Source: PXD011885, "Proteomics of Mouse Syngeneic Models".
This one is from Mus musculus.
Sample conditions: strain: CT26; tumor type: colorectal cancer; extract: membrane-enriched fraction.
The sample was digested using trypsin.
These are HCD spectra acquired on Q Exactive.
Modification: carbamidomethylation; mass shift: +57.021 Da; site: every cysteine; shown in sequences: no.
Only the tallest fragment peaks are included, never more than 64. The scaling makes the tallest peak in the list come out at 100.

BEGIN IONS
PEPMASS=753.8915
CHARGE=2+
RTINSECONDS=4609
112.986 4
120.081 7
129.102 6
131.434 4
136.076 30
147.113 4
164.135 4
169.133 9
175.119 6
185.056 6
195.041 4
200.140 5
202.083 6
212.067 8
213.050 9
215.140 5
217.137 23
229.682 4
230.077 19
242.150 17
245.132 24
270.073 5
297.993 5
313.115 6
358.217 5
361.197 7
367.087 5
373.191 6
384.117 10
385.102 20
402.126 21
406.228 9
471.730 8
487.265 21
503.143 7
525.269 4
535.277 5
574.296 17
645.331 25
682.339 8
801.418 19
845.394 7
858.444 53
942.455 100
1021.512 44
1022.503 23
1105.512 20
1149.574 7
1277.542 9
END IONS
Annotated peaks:
136.076 → imm Y
175.119 → y1
217.137 → a2
242.150 → internal-LQ
245.132 → b2
358.217 → b3
373.191 → internal-MLQ
487.265 → y4
574.296 → y5
645.331 → y6
801.418 → y8
858.444 → y9
1021.512 → y10
1149.574 → y11
Best match: LMLQYGGVASPSQR
Match probability: 99%
Modifications: none | Formula: C65H107N19O20S | Monoisotopic mass: 1505.7660 Da | Precursor error: +1.6 ppm | Cleavages seen: 9 of 13 | Order not shown by the fragments: L1-M2, G7-V8, P11-Q13